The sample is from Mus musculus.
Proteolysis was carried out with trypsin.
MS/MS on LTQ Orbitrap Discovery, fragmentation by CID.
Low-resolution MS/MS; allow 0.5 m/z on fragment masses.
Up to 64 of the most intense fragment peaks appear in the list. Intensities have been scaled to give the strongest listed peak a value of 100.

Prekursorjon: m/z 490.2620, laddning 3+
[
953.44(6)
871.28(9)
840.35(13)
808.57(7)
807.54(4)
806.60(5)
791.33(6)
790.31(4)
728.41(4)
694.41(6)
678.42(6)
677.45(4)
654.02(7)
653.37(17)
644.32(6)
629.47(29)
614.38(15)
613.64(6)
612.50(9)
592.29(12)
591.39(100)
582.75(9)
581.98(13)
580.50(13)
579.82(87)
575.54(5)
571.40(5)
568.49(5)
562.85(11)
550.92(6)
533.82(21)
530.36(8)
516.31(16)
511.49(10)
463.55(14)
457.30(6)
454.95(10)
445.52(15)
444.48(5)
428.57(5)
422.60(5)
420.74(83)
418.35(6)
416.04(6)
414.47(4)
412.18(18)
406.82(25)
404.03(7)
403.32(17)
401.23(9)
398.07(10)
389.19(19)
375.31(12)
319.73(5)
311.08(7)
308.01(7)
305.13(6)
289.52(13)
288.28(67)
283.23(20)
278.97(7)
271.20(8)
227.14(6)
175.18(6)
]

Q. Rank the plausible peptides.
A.
1. YFRM(ox)PELIDIR - very strong, 99%

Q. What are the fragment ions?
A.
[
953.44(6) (b7)
871.28(9) (unassigned)
840.35(13) (b6)
808.57(7) (unassigned)
807.54(4) (unassigned)
806.60(5) (unassigned)
791.33(6) (unassigned)
790.31(4) (unassigned)
728.41(4) (unassigned)
694.41(6) (b5-17)
678.42(6) (unassigned)
677.45(4) (unassigned)
654.02(7) (unassigned)
653.37(17) (y10(2+))
644.32(6) (unassigned)
629.47(29) (y5)
614.38(15) (b4)
613.64(6) (unassigned)
612.50(9) (unassigned)
592.29(12) (unassigned)
591.39(100) (b9(2+))
582.75(9) (unassigned)
581.98(13) (unassigned)
580.50(13) (unassigned)
579.82(87) (y9(2+))
575.54(5) (unassigned)
571.40(5) (unassigned)
568.49(5) (unassigned)
562.85(11) (unassigned)
550.92(6) (unassigned)
533.82(21) (b8(2+))
530.36(8) (unassigned)
516.31(16) (y4)
511.49(10) (unassigned)
463.55(14) (unassigned)
457.30(6) (unassigned)
454.95(10) (unassigned)
445.52(15) (unassigned)
444.48(5) (unassigned)
428.57(5) (unassigned)
422.60(5) (unassigned)
420.74(83) (b6(2+))
418.35(6) (unassigned)
416.04(6) (unassigned)
414.47(4) (unassigned)
412.18(18) (unassigned)
406.82(25) (unassigned)
404.03(7) (unassigned)
403.32(17) (y3)
401.23(9) (unassigned)
398.07(10) (unassigned)
389.19(19) (unassigned)
375.31(12) (unassigned)
319.73(5) (unassigned)
311.08(7) (unassigned)
308.01(7) (unassigned)
305.13(6) (unassigned)
289.52(13) (unassigned)
288.28(67) (y2)
283.23(20) (a2)
278.97(7) (unassigned)
271.20(8) (y2-17)
227.14(6) (unassigned)
175.18(6) (y1)
]